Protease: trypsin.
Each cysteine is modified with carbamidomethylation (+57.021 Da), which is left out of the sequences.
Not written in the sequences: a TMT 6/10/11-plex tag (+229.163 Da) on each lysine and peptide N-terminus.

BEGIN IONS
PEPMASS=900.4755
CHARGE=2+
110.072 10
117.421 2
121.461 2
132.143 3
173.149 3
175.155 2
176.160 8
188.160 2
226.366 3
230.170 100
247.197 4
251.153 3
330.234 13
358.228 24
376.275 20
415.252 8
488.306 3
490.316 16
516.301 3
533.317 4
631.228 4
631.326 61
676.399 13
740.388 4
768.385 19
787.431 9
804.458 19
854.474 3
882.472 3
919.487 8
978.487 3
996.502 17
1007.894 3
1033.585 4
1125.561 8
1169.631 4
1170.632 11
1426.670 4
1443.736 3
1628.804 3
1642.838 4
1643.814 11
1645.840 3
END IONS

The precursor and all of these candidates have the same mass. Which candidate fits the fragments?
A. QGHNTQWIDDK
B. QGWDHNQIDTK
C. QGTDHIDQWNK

The answer is C.

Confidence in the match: almost certain, 99%
Peak identities: 110.072 Imm-H, 230.170 cleaved tag, 251.153 internal-HI, 330.234 a1, 358.228 b1, 376.275 y1, 415.252 b2, 488.306 a3, 490.316 y2, 516.301 b3, 631.326 b4, 676.399 y3, 740.388 a5, 768.385 b5, 787.431 y4-NH3, 804.458 y4, 919.487 y5, 978.487 b7-H2O, 996.502 b7, 1169.631 y7